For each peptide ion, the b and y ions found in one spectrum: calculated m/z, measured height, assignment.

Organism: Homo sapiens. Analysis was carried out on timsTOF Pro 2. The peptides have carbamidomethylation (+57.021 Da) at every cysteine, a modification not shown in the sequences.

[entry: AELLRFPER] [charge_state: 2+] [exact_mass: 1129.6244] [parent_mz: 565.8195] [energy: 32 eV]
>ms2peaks
Mz: 314.171 | int: 686 | assignment: b3
Mz: 401.214 | int: 299 | assignment: y3
Mz: 427.255 | int: 150 | assignment: b4
Mz: 548.283 | int: 476 | assignment: y4
Mz: 583.356 | int: 999 | assignment: b5
Mz: 817.468 | int: 170 | assignment: y6
Mz: 827.477 | int: 177 | assignment: b7
Mz: 930.552 | int: 75 | assignment: y7
Mz: 956.520 | int: 88 | assignment: b8

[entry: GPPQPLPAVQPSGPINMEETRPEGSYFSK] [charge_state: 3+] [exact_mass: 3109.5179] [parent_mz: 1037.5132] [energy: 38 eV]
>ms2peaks
Mz: 380.193 | int: 824 | assignment: b4
Mz: 477.246 | int: 456 | assignment: b5
Mz: 544.277 | int: 841 | assignment: y4
Mz: 590.330 | int: 193 | assignment: b6
Mz: 1177.060 | int: 421 | assignment: y21(2+)
Mz: 1261.105 | int: 999 | assignment: y23(2+)
Mz: 1366.173 | int: 228 | assignment: y25(2+)
Mz: 1478.729 | int: 350 | assignment: y27(2+)
Mz: 1674.743 | int: 508 | assignment: y14

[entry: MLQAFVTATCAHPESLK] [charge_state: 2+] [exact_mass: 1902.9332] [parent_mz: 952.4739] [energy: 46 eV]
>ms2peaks
Mz: 373.190 | int: 491 | assignment: b3
Mz: 444.228 | int: 396 | assignment: b4
Mz: 573.324 | int: 999 | assignment: y5
Mz: 591.296 | int: 79 | assignment: b5
Mz: 690.364 | int: 190 | assignment: b6
Mz: 710.383 | int: 285 | assignment: y6
Mz: 941.451 | int: 650 | assignment: y8
Mz: 1042.499 | int: 278 | assignment: y9
Mz: 1113.536 | int: 309 | assignment: y10
Mz: 1214.583 | int: 79 | assignment: y11
Mz: 1313.652 | int: 79 | assignment: y12
Mz: 1331.624 | int: 174 | assignment: b12
Mz: 1531.757 | int: 79 | assignment: y14
Mz: 1557.719 | int: 79 | assignment: b14
Mz: 1659.816 | int: 206 | assignment: y15

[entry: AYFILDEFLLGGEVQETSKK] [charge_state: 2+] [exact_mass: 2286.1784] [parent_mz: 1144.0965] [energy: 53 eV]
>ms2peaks
Mz: 382.176 | int: 619 | assignment: b3
Mz: 463.287 | int: 999 | assignment: y4
Mz: 495.260 | int: 326 | assignment: b4
Mz: 592.330 | int: 141 | assignment: y5
Mz: 608.344 | int: 239 | assignment: b5
Mz: 720.389 | int: 119 | assignment: y6
Mz: 852.414 | int: 369 | assignment: b7
Mz: 999.482 | int: 326 | assignment: b8
Mz: 1005.521 | int: 271 | assignment: y9
Mz: 1062.543 | int: 228 | assignment: y10
Mz: 1112.566 | int: 109 | assignment: b9
Mz: 1175.627 | int: 109 | assignment: y11
Mz: 1225.650 | int: 576 | assignment: b10
Mz: 1288.711 | int: 717 | assignment: y12
Mz: 1435.779 | int: 109 | assignment: y13

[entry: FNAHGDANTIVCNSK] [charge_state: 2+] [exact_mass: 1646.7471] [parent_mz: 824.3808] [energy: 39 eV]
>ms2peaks
Mz: 234.145 | int: 116 | assignment: y2
Mz: 262.119 | int: 151 | assignment: b2
Mz: 333.156 | int: 116 | assignment: b3
Mz: 348.188 | int: 276 | assignment: y3
Mz: 470.215 | int: 699 | assignment: b4
Mz: 508.218 | int: 999 | assignment: y4
Mz: 527.236 | int: 316 | assignment: b5
Mz: 607.287 | int: 515 | assignment: y5
Mz: 642.263 | int: 287 | assignment: b6
Mz: 713.300 | int: 208 | assignment: b7
Mz: 720.371 | int: 197 | assignment: y6
Mz: 821.419 | int: 272 | assignment: y7
Mz: 827.343 | int: 128 | assignment: b8
Mz: 928.391 | int: 120 | assignment: b9
Mz: 935.461 | int: 80 | assignment: y8
Mz: 1006.499 | int: 162 | assignment: y9
Mz: 1041.475 | int: 193 | assignment: b10
Mz: 1121.526 | int: 217 | assignment: y10
Mz: 1140.543 | int: 202 | assignment: b11
Mz: 1178.547 | int: 521 | assignment: y11
Mz: 1300.574 | int: 157 | assignment: b12
Mz: 1315.606 | int: 151 | assignment: y12
Mz: 1386.643 | int: 98 | assignment: y13
Mz: 1414.617 | int: 25 | assignment: b13
Mz: 1501.649 | int: 79 | assignment: b14

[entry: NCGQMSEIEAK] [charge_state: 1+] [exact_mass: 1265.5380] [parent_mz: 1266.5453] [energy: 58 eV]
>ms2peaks
Mz: 460.161 | int: 999 | assignment: b4
Mz: 460.277 | int: 599 | assignment: y4
Mz: 589.319 | int: 385 | assignment: y5
Mz: 591.201 | int: 143 | assignment: b5
Mz: 676.351 | int: 871 | assignment: y6
Mz: 807.276 | int: 171 | assignment: b7
Mz: 807.392 | int: 357 | assignment: y7
Mz: 920.360 | int: 214 | assignment: b8
Mz: 992.472 | int: 171 | assignment: y9
Mz: 1049.403 | int: 143 | assignment: b9
Mz: 1120.440 | int: 757 | assignment: b10
Mz: 1152.502 | int: 400 | assignment: y10

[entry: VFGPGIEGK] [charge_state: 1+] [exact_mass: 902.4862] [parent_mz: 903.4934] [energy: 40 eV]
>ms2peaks
Mz: 333.177 | int: 424 | assignment: y3
Mz: 401.218 | int: 282 | assignment: b4
Mz: 446.261 | int: 111 | assignment: y4
Mz: 458.240 | int: 172 | assignment: b5
Mz: 503.282 | int: 232 | assignment: y5
Mz: 571.324 | int: 797 | assignment: b6
Mz: 600.335 | int: 696 | assignment: y6
Mz: 657.357 | int: 919 | assignment: y7
Mz: 700.366 | int: 999 | assignment: b7
Mz: 757.388 | int: 484 | assignment: b8
Mz: 804.425 | int: 111 | assignment: y8

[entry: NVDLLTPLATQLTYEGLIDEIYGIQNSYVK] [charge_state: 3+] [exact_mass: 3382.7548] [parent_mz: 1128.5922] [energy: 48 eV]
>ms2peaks
Mz: 442.230 | int: 224 | assignment: b4
Mz: 536.277 | int: 999 | assignment: y9(2+)
Mz: 555.314 | int: 612 | assignment: b5
Mz: 610.320 | int: 489 | assignment: y5
Mz: 851.462 | int: 673 | assignment: y7
Mz: 1071.547 | int: 510 | assignment: y9
Mz: 1166.642 | int: 408 | assignment: b11
Mz: 1184.631 | int: 204 | assignment: y10
Mz: 1313.674 | int: 428 | assignment: y11